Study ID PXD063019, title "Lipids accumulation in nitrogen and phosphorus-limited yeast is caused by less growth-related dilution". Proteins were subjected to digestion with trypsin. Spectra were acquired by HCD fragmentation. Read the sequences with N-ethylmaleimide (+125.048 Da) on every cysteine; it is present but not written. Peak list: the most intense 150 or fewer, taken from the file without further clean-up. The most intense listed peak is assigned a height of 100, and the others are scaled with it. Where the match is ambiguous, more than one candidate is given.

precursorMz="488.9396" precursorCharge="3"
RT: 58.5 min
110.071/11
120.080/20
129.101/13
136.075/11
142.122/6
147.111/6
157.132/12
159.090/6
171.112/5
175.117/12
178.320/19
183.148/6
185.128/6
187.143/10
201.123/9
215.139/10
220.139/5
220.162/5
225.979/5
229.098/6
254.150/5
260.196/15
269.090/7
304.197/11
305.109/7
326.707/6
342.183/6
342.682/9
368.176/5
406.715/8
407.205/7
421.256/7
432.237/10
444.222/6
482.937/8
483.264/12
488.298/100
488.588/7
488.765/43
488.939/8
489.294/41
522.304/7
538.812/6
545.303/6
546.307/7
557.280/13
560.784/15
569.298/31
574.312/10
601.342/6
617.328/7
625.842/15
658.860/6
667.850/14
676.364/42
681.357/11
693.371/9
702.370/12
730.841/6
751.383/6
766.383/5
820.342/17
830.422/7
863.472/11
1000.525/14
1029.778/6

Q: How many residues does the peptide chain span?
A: The peptide is 12 residues long.

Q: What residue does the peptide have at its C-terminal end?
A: Residue: arginine (R).

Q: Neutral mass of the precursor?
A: By the relation M = (m/z − 1.00728) × 3, M is 1463.797 Da.

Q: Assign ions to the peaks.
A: 175.117 [y1+], 421.256 [y3+], 574.312 [y4+], 702.370 [y5+], 830.422 [y6+], 1000.525 [y8+], 569.298 [y9++], 625.842 [y10++], 676.364 [y11++], 215.139 [b2+], 522.304 [b5+], 557.280 [y4-NH3+], 407.205 [y6-NH3++], 560.784 [y9-NH3++], 617.328 [y10-NH3++], 667.850 [y11-NH3++], 187.143 [a2+], 482.937 [prec-H2O+++], 483.264 [prec-NH3+++], 488.939 [prec+++], 171.112 [GL internal], 110.071 [imm. H], 120.080 [imm. F]

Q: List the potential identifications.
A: LTLHGLQQH[+15.9949]FVR (0.90)

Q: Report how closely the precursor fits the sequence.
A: The deviation from the calculated m/z of 488.9405 is -1.9 ppm.

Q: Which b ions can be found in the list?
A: b2 and b5.

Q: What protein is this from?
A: ATP-dependent RNA helicase SUB2 (RHTO0S_05e02608g, A0A061B046, Rhodotorula toruloides), residues 272 to 283; the same sequence is also encoded elsewhere (other genes: 3).

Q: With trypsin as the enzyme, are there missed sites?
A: Zero missed sites.